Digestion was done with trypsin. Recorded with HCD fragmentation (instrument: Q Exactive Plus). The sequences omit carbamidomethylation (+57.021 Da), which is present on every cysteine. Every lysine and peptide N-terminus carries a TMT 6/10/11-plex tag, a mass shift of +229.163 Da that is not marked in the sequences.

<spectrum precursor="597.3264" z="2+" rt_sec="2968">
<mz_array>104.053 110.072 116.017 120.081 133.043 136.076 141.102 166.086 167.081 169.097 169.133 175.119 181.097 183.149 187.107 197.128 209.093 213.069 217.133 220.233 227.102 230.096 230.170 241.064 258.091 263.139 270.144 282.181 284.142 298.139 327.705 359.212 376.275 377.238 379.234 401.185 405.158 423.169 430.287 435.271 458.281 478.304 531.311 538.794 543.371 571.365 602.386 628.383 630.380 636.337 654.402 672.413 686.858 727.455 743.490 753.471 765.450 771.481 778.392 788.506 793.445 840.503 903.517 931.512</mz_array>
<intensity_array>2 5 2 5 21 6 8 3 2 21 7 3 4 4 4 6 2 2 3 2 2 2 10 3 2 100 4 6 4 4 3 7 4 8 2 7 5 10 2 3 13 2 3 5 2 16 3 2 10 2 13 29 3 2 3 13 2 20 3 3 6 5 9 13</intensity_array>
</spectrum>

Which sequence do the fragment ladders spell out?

Charge 2+ and m/z 597.3264 put the neutral mass of the precursor at 1192.638 Da.

From a start of water plus a proton (19.018), the y ions read from the C-terminal end:
y1 166.086: +147.068 = F
y2 263.139: +97.053 = P
y3 423.169: +160.030 = C(+57.02)
Step from the final y ion to the whole peptide (MH+): 770.48 = residues not identified by this step

b ions read from the N-terminal end; the starting point is a proton (1.007):
b1 359.212: +358.205 = E with the terminal +229.16
b2 458.281: +99.069 = V
b3 571.365: +113.084 = L/I
b4 672.413: +101.048 = T
b5 771.481: +99.068 = V
b6 931.512: +160.031 = C(+57.02)
Taking water and the last b ion from MH+ leaves 244.12 = a gap, perhaps F + P, or L/I + M

The matching peptide is EVITVCPF; 1192.636 Da is its calculated mass. Note that the steps do not separate L from I.

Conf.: 0.99
What each peak is: y1+ at 166.09, y2+ at 263.14, y3+ at 423.17, b1+ at 359.21, b2+ at 458.28, b3+ at 571.37, b4+ at 672.41, b5+ at 771.48, b6+ at 931.51, y3-H2O+ at 405.16, b4-H2O+ at 654.40, b5-H2O+ at 753.47, a2+ at 430.29, a3+ at 543.37, a5+ at 743.49, a6+ at 903.52, internal-CP-CO at 230.10, internal-CP at 258.09, immonium F at 120.08, immonium C(cam) at 133.04, tag ion at 230.17